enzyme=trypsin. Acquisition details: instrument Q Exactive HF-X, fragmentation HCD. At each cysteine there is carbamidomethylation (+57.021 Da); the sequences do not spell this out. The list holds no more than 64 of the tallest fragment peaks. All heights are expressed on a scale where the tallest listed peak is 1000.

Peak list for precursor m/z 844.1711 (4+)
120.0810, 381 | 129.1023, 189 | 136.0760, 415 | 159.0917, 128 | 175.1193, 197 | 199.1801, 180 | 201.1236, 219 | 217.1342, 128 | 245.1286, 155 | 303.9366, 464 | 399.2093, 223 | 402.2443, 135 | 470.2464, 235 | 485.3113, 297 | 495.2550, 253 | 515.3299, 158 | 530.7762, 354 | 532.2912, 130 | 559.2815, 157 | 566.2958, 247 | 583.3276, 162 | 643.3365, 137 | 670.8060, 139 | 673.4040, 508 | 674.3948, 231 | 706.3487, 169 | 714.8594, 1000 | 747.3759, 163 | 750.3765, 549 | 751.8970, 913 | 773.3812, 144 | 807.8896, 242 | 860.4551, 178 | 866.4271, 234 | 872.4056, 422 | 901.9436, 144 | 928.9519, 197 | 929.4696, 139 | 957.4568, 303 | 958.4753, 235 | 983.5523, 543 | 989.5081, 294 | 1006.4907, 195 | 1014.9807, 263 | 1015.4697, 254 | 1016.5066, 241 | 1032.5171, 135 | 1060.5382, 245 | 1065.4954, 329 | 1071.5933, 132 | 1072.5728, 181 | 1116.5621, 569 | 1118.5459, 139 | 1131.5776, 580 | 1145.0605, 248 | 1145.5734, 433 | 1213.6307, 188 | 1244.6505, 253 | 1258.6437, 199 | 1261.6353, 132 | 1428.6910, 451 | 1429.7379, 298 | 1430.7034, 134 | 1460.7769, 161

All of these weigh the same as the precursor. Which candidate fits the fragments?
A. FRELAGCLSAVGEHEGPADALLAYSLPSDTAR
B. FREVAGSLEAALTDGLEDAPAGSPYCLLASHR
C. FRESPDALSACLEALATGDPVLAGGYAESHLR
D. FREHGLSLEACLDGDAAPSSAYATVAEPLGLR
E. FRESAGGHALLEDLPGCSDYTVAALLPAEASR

It's B: FREVAGSLEAALTDGLEDAPAGSPYCLLASHR.

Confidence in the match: 0.99
Marked peaks: {"175.1193": "y1", "399.2093": "y3", "470.2464": "y4", "583.3276": "y5", "1116.5621": "y9", "1428.6910": "y13", "714.8594": "y13 2+", "750.3765": "y14 2+", "807.8896": "y15 2+", "872.4056": "y16 2+", "928.9519": "y17 2+", "957.4568": "y18 2+", "1014.9807": "y19 2+", "1065.4954": "y20 2+", "532.2912": "b4", "747.3759": "b7", "860.4551": "b8", "989.5081": "b9", "495.2550": "b9 2+", "1060.5382": "b10", "530.7762": "b10 2+", "1131.5776": "b11", "566.2958": "b11 2+", "1244.6505": "b12", "706.3487": "y13-NH3 2+", "201.1236": "internal SL", "120.0810": "imm F", "136.0760": "imm Y"}